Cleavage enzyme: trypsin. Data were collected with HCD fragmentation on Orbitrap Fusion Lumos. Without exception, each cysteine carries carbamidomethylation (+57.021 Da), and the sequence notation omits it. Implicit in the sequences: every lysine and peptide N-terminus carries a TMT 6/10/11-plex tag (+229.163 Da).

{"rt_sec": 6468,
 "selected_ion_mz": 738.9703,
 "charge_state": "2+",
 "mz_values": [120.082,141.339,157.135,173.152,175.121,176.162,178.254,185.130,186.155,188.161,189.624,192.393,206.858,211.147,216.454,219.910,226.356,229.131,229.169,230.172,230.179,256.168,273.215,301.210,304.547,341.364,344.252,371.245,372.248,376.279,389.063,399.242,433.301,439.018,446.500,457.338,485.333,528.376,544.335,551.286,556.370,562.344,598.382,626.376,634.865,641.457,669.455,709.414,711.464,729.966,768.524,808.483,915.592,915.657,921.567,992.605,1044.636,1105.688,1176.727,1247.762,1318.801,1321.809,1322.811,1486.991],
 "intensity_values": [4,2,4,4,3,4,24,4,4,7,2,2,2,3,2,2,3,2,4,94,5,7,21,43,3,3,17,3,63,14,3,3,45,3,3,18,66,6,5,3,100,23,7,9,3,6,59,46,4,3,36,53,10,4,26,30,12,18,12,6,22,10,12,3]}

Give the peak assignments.
- imm. F, 120.082
- internal-AL-CO, 157.135
- internal-AL, 185.130
- whole tag, 230.172
- internal-ALA, 256.168
- a1, 273.215
- b1, 301.210
- a2, 344.252
- b2, 372.248
- y1, 376.279
- y2, 433.301
- a3, 457.338
- b3, 485.333
- a4, 528.376
- y3-H2O, 544.335
- b4, 556.370
- y3, 562.344
- a5, 641.457
- b5, 669.455
- y4, 709.414
- precursor-H2O++, 729.966
- b6, 768.524
- y5, 808.483
- b7, 915.592
- y6, 921.567
- y7, 992.605
- b8, 1044.636
- y8, 1105.688
- y9, 1176.727

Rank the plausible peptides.
AALAIVFEGK (confident, 99%)

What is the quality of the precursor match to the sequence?
Calculated m/z: 738.9631; error: +9.7 ppm.